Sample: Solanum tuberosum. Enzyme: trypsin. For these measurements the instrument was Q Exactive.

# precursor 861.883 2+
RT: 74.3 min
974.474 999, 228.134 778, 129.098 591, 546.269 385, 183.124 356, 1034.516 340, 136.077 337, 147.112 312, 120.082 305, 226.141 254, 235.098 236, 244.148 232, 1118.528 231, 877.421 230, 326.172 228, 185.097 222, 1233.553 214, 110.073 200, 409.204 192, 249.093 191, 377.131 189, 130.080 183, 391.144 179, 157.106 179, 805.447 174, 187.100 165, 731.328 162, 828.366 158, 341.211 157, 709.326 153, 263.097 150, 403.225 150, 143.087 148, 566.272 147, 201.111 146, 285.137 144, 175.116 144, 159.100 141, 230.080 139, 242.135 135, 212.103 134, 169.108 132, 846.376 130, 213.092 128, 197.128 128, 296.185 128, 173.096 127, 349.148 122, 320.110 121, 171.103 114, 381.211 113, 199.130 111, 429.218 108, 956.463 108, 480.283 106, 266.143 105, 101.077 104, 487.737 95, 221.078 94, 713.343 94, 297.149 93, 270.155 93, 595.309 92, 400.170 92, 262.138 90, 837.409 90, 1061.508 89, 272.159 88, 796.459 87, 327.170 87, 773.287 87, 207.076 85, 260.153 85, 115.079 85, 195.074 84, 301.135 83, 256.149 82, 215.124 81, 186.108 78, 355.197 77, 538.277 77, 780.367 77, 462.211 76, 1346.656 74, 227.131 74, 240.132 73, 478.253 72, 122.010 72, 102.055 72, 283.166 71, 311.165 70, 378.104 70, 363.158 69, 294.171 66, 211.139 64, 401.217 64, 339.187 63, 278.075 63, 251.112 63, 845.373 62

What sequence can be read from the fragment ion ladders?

From precursor m/z 861.883 and charge 2+, the neutral mass comes to 1721.751 Da.

y series | from C-terminus | start H2O + H+ (19.018):
y1 147.112: +128.094 = K
y2 262.138: +115.026 = D
y3 409.204: +147.066 = F
y4 546.269: +137.065 = H
y5 709.326: +163.057 = Y
y6 780.367: +71.041 = A
y7 877.421: +97.054 = P
y8 974.474: +97.053 = P
y9 1061.508: +87.034 = S
y10 1118.528: +57.020 = G
y11 1233.553: +115.025 = D
y12 1346.656: +113.103 = L/I
From the last y ion to the whole peptide (MH+): 376.10 = a gap (residues unknown)

b ladder as read from the N-terminus, with a proton (1.007) as the base:
b(n) 228.134: +227.127 = maybe A + R, or L/I + N, or Q + V; order not shown
b(n) 377.131: +148.997 = C(+45.99)

The steps fix {227.127}C(mmts)LDGSPPAYHFDK, where a mass stands for residues that they leave open. Mass does not tell L from I, so L stands for either.

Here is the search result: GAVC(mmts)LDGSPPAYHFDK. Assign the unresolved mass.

Gap 227.127 -> GAV (227.127)
Calculated mass 1721.754 Da; observed 1721.751 Da.

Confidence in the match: secure, 99%
Marked peaks: 110.073 is immonium H; 120.082 is immonium F; 136.077 is immonium Y; 147.112 is y1+; 228.134 is b3+; 262.138 is y2+; 320.110 is int(AVC(mmts)); 377.131 is b4+; 409.204 is y3+; 487.737 is y8++; 546.269 is y4+; 566.272 is int(PPAYH); 709.326 is y5+; 713.343 is int(PPAYHF); 731.328 is b14++; 780.367 is y6+; 877.421 is y7+; 956.463 is y8-H2O+; 974.474 is y8+; 1061.508 is y9+; 1118.528 is y10+; 1233.553 is y11+; 1346.656 is y12+